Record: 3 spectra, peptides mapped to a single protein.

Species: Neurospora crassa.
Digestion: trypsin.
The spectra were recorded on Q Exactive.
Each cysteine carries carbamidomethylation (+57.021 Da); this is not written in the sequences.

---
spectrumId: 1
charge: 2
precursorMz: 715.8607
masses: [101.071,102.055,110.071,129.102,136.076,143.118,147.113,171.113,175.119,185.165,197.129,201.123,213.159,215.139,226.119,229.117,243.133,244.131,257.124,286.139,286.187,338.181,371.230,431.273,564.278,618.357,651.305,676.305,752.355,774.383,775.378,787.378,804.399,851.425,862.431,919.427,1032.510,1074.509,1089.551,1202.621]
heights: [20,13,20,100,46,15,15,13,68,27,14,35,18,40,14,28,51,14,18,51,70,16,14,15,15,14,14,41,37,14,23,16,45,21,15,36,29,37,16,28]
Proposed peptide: VEGLLDKGEWER (0.90)
Fragment ions: y1 175.119; b3 286.139; y6 804.399; y5 676.305; y7 919.427; a2 201.123; y8 1032.510; b2 229.117; y10 1202.621; y6-17 787.378; Imm-E 102.055

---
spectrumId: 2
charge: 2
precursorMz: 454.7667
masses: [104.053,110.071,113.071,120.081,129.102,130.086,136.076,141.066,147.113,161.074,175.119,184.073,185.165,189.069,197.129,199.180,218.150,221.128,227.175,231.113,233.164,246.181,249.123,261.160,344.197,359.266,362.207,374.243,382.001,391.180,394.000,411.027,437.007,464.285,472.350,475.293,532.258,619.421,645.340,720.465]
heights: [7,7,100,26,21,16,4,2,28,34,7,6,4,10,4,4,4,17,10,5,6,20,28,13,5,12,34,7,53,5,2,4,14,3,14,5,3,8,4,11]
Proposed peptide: GMTFLLVK (0.99)
Fragment ions: internal TFL 362.207; a2 161.074; y1 147.113; Imm-F 120.081; y1-18 129.102; y2 246.181; y1-17 130.086; y4 472.350; y3 359.266; y6 720.465; b2 189.069; y5 619.421; Imm-M 104.053; internal FLL 374.243; internal TFLL 475.293; internal TFL-18 344.197; b6-18 645.340; b5-18 532.258

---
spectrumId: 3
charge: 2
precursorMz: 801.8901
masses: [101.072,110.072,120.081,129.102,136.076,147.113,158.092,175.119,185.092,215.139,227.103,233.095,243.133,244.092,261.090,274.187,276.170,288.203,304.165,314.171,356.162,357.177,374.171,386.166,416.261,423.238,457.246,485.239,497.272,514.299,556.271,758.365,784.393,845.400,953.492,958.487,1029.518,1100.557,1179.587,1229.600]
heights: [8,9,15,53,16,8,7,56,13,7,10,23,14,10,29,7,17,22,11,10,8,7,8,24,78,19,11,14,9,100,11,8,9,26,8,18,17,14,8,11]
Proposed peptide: EMIEAALSEDPEIR (0.99)
Fragment ions: y4 514.299; y1 175.119; b2 261.090; b8 845.400; a2 233.095; y2 288.203; y8 958.487; y9 1029.518; y10 1100.557; internal IE 243.133; y11 1229.600; internal IEA 314.171; internal PE 227.103; y4-17 497.272; b3 374.171; b7 758.365; b3-18 356.162; y1-17 158.092; internal IE-28 215.139

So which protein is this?
Phenazine biosynthesis PhzC/PhzF protein (NCU11356, A7UWZ8).

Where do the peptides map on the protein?
EMIEAALSEDPEIR (160-173), GMTFLLVK (187-194), VEGLLDKGEWER (215-226).

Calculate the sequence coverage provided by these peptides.
10% coverage, from 34 of 338 residues.